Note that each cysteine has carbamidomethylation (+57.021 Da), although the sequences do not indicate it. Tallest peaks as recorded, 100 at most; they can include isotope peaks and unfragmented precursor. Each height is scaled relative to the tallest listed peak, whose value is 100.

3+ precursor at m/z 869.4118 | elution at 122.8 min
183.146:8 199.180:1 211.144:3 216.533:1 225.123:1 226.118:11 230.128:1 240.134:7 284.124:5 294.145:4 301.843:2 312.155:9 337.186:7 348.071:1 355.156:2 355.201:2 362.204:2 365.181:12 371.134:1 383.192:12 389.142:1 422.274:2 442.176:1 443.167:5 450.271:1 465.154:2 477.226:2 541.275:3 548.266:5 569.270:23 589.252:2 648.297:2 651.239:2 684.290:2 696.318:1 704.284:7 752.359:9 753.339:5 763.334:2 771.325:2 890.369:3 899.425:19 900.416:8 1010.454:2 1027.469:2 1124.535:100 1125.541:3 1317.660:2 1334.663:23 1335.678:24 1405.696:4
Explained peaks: 211.144 int. PL; 225.123 b2; 226.118 int. PQ; 240.134 int. PAA; 284.124 int. DPA; 294.145 b3-H2O; 312.155 b3; 337.186 int. PAAP; 362.204 y3; 365.181 b4-H2O; 371.134 int. WDS-H2O; 383.192 b4; 389.142 int. WDS; 450.271 int. PAAPL; 477.226 y4; 541.275 a5; 548.266 y5; 569.270 b5; 684.290 b6; 752.359 y7; 771.325 b7; 899.425 y8; 1010.454 y9-NH3; 1027.469 y9; 1124.535 y10; 1125.541 y10 M+1; 1317.660 y12-NH3; 1334.663 y12; 1335.678 y12 M+1; 1405.696 y13
Peptide: (-18.01)-ELSAWDSFDPAAPLPQFGFADNTK
ID confidence: leaning
Precursor neutral mass: 2605.214 Da

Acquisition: Organism: Sordaria macrospora. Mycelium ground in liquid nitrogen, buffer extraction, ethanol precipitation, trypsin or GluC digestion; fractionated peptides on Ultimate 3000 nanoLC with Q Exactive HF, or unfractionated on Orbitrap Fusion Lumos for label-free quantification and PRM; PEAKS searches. The sample: strain: R19027 (wild type); genotype: wild type; genome: PRJNA391581; material: mycelium; time: 7 days; medium: BMM liquid medium; method: trypsin digestion, pH 8. Protein digestion was performed with trypsin.